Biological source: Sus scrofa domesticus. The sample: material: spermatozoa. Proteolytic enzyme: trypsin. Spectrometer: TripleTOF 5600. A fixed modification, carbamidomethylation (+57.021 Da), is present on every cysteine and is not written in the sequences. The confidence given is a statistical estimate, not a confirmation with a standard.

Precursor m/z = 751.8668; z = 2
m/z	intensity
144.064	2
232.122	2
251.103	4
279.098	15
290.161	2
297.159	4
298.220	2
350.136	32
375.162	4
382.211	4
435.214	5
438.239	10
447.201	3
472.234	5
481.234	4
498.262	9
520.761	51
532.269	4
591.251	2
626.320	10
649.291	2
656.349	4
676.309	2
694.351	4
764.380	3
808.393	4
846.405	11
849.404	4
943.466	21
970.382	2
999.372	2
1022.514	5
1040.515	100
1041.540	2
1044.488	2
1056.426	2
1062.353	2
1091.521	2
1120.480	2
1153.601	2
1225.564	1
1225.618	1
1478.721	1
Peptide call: YDALPPGYGAPPER
Match confidence: 0.99
Elemental formula: C69H99N17O21; Monoisotopic mass: 1501.7201 Da; Precursor error: -0.7 ppm; Explained intensity: 75%; Backbone bonds with an ion: 7 of 13; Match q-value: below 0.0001; Residues whose order the peaks leave open: Y1-D2, G7-Y8, G9-A10, P11-R14
Identified fragments: {"a2": 251.103, "b2": 279.098, "b3": 350.136, "y9^2+": 472.234, "y4-NH3": 481.234, "y4": 498.262, "y10^2+": 520.761, "y6": 626.320, "y8": 846.405, "y9": 943.466, "y10-H2O": 1022.514, "y10": 1040.515, "y11": 1153.601}